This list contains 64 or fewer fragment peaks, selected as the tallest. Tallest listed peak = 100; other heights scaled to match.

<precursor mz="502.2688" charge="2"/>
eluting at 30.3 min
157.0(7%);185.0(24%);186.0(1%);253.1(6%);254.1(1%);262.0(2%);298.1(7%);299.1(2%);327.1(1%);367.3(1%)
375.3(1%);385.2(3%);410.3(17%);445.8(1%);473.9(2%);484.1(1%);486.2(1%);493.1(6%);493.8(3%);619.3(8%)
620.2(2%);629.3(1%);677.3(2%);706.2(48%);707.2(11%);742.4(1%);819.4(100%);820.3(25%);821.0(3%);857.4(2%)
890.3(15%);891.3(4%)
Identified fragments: 157.0 = a(2); 185.0 = b(2); 253.1 = y(4)++; 298.1 = b(3); 385.2 = b(4); 410.3 = y(7)++; 486.2 = y(4)-H2O; 493.1 = p-H2O++; 619.3 = y(5); 620.2 = y(5) isotope; 706.2 = y(6); 707.2 = y(6) isotope; 742.4 = b(7); 819.4 = y(7); 820.3 = y(7) isotope; 857.4 = b(8); 890.3 = y(8); 891.3 = y(8) isotope
Sequences that fit:
* IAISDELDK 0.99
Monoisotopic mass: 1002.5233 Da | Matched intensity: 93% | Neutral mass: 1002.523 Da | Specificity: one end was not made by the enzyme

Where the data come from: Sample conditions: run type: standard; material: synthetic tryptic peptide pool. Instrument: Orbitrap Fusion ETD (fragmentation by CID). Fragment tolerance: 0.5 m/z. Origin: chemical peptide synthesis.